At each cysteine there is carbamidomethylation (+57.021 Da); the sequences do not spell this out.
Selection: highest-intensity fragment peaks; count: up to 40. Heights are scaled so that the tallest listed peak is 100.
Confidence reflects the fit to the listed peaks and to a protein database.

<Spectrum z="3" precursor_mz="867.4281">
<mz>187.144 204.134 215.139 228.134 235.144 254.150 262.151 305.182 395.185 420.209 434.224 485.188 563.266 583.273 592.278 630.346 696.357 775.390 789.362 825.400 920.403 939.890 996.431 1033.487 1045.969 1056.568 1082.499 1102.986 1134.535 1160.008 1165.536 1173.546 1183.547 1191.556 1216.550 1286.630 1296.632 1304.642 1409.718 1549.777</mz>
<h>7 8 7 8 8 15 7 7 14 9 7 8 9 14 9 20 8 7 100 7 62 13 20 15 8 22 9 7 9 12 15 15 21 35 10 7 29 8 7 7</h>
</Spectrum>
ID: LKN[-17.0265]DIEEQETLLGTIMPEEESAK
Confidence: favoured
Assignments: 187.144 [int. TL-CO], 215.139 [int. TL], 305.182 [y3], 395.185 [y7++], 434.224 [y4], 485.188 [int. PEEE], 563.266 [y5], 583.273 [b10-H2O++], 592.278 [b10++], 696.357 [b6], 775.390 [b14-H2O++], 789.362 [y7], 825.400 [b7], 920.403 [y8], 1033.487 [y9], 1082.499 [b9], 1134.535 [y10], 1165.536 [b10-H2O], 1173.546 [y11-H2O], 1183.547 [b10], 1191.556 [y11], 1286.630 [y12-H2O], 1296.632 [b11], 1304.642 [y12], 1409.718 [b12], 1549.777 [b14-H2O]

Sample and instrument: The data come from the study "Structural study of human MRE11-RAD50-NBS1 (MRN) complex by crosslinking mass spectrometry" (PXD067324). Sample origin: Homo sapiens. Crosslinking mass spectrometry of purified recombinant human MRE11-RAD50-NBS1 (MRN) complex bound to DNA in the presence of ATM, to support cryo-EM structural models of DNA end sensing. One crosslinked gel sample was injected twice with two stepped collision energy settings. The sample was digested using trypsin. Source instrument: Orbitrap Exploris 480. Peaks come from MaxQuant's processed lists, in which most multiply charged fragments are given as 1+.